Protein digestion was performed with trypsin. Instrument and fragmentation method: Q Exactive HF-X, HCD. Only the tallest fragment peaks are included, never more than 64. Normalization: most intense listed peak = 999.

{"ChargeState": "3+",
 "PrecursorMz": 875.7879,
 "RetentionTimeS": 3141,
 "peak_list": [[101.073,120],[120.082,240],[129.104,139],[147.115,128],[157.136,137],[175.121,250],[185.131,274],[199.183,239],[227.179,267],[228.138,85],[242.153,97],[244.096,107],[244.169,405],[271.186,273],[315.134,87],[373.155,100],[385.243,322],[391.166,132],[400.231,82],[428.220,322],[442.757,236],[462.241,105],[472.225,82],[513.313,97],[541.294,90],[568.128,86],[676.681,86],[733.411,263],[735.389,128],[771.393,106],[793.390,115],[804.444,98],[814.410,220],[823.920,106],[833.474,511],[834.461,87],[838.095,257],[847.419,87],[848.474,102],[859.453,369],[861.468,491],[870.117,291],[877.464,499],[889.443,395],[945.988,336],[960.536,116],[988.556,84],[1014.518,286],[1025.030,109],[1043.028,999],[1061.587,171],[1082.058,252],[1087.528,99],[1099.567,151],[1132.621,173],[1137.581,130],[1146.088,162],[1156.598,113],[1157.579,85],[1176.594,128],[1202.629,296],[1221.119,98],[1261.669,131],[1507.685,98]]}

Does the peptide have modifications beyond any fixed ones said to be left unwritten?
None to report.

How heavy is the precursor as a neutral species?
Mass (neutral) 2624.342 Da, computed as (m/z − 1.00728) × 3.

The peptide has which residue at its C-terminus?
Arginine, written R.

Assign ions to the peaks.
175.12 [y1]; 271.19 [y4++]; 385.24 [y6++]; 442.76 [y7++]; 823.92 [y14++]; 889.44 [y15++]; 945.99 [y16++]; 1014.52 [y17++]; 1043.03 [y18++]; 1099.57 [y19++]; 1156.60 [y20++]; 771.39 [y20+++]; 1221.12 [y21++]; 814.41 [y21+++]; 838.10 [y22+++]; 185.13 [b2]; 428.22 [b4]; 735.39 [b7]; 848.47 [b8]; 157.14 [a2]; 870.12 [precursor-NH3+++]; 315.13 [int. AEN]; 101.07 [Q immonium]

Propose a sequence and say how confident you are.
IAENIGHIMTSSMQIDDVEPLRR
Assignment confidence: almost certain, 99%
Runners-up: n/a